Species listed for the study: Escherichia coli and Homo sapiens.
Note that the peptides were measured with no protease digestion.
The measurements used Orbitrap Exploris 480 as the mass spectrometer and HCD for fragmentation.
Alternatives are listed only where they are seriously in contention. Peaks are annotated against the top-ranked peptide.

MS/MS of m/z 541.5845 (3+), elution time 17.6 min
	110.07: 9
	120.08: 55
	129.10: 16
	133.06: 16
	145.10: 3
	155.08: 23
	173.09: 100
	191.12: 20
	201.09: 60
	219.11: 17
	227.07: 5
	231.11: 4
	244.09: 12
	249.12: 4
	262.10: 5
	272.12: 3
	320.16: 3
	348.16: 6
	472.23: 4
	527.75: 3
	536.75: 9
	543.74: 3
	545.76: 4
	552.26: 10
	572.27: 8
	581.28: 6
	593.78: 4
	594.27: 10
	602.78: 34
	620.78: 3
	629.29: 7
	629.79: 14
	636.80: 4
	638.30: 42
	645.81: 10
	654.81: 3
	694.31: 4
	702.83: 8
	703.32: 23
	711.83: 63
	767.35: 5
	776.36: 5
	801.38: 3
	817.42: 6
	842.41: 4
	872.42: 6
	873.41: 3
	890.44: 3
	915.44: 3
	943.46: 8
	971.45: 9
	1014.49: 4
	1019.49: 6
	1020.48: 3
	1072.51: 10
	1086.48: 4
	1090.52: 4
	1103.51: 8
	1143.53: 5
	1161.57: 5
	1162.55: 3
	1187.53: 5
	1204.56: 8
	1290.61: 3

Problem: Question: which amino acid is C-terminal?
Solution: Asparagine, written N.

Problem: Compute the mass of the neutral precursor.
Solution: 1621.732 Da, the result of (m/z minus 1.00728) times 3.

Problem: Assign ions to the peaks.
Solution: 133.06: y1, 262.10: y2, 817.42: y7, 1103.51: y10, 552.26: y10^2, 1204.56: y11, 602.78: y11^2, 638.30: y12^2, 711.83: y13^2, 776.36: y14^2, 201.09: b2, 348.16: b3, 1090.52: b10, 545.76: b10^2, 1290.61: b12, 645.81: b12^2, 244.09: y2-H2O, 1086.48: y10-NH3, 543.74: y10-NH3^2, 1187.53: y11-NH3, 593.78: y11-H2O^2, 594.27: y11-NH3^2, 629.29: y12-H2O^2, 629.79: y12-NH3^2, 702.83: y13-H2O^2, 703.32: y13-NH3^2, 767.35: y14-H2O^2, 636.80: b12-H2O^2, 173.09: a2, 320.16: a3, 191.12: internal FA-CO, 219.11: internal FA, 272.12: internal EAA, 120.08: imm. F

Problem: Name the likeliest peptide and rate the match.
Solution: AEFATGNDRKEAAEN
Match confidence: 98%